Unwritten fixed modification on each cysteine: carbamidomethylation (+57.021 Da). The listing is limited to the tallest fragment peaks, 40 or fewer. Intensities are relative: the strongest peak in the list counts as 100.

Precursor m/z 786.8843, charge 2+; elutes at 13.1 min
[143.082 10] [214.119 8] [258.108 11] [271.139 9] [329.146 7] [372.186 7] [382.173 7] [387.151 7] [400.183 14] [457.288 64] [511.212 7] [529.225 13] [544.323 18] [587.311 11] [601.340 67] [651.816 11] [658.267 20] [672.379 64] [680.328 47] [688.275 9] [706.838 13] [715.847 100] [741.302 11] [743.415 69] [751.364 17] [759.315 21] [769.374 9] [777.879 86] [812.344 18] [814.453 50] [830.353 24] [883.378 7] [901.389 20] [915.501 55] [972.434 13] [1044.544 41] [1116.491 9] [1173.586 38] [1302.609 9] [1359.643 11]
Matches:
* AAAGEEETAAAGSPGRK [high, 99%]
Calculated mass: 1571.7540 Da
Explained intensity: 96%
Cleavages seen: 13 of 16
Residues whose order the peaks leave open: P14-K17
What each peak is:
- b2, 143.082
- b3, 214.119
- int(AGE), 258.108
- b4, 271.139
- int(AAGE), 329.146
- a5, 372.186
- b5-H2O, 382.173
- int(AGEE), 387.151
- b5, 400.183
- y4, 457.288
- b6-H2O, 511.212
- b6, 529.225
- y5, 544.323
- y6, 601.340
- y13 2+, 651.816
- b7, 658.267
- y7, 672.379
- y14 2+, 680.328
- y15-H2O 2+, 706.838
- y15 2+, 715.847
- b8-H2O, 741.302
- y8, 743.415
- y16 2+, 751.364
- b8, 759.315
- prec-H2O 2+, 777.879
- b9-H2O, 812.344
- y9, 814.453
- b9, 830.353
- b10-H2O, 883.378
- b10, 901.389
- y10, 915.501
- b11, 972.434
- y11, 1044.544
- b13, 1116.491
- y12, 1173.586
- y14, 1359.643

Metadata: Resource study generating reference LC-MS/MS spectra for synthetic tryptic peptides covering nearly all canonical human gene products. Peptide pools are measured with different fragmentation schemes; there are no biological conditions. Sample conditions: run type: standard. Precursors were fragmented using HCD. Origin: chemical peptide synthesis.